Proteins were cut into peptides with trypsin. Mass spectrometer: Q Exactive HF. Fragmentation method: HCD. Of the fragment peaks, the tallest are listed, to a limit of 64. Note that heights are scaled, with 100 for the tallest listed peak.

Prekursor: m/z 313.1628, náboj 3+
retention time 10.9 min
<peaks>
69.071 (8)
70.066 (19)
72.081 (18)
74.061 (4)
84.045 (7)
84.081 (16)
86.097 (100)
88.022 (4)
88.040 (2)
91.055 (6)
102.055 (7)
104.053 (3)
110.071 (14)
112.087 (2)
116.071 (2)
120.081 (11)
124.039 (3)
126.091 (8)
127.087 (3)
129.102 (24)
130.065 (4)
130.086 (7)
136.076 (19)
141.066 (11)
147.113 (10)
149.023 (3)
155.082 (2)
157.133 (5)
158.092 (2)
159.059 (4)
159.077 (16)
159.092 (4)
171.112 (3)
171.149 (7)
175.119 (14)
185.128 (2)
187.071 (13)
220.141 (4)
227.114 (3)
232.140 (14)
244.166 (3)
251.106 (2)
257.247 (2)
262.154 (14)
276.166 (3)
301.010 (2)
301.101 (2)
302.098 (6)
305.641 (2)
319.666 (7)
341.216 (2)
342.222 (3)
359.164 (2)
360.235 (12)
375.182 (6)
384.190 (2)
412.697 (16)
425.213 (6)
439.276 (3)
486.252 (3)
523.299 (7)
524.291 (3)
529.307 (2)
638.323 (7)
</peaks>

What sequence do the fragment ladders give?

Precursor m/z = 313.1628, charge = 3+, neutral mass = 936.467 Da.

y ions read from the C-terminal end; the starting point is water plus a proton (19.018):
y1 175.119: +156.101 = R
y2 232.140: +57.021 = G
y3 360.235: +128.095 = K
y4 523.299: +163.064 = Y
y5 638.323: +115.024 = D
MH+ - last y ion: 299.15 = possibly L/I + W (order not shown)

Sequence with mass gaps: {299.15}DYKGR.

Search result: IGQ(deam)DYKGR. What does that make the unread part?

IGQ(deam) weighs 299.148, for the gap of 299.15.
Peptide mass: 936.466 Da (calculated).

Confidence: secure, 99%
Identified fragments:
84.081,Imm-K-NH3
86.097,Imm-L/I
88.040,Imm-D
112.087,Imm-R-NH3
136.076,Imm-Y
158.092,y1-NH3
159.077,int GQ(deam)-CO
171.112,b2
175.119,y1
187.071,int GQ(deam)
232.140,y2
262.154,y4 2+
302.098,int GQ(deam)D
319.666,y5 2+
342.222,y3-H2O
360.235,y3
375.182,y6-H2O 2+
384.190,y6 2+
412.697,y7 2+
523.299,y4
638.323,y5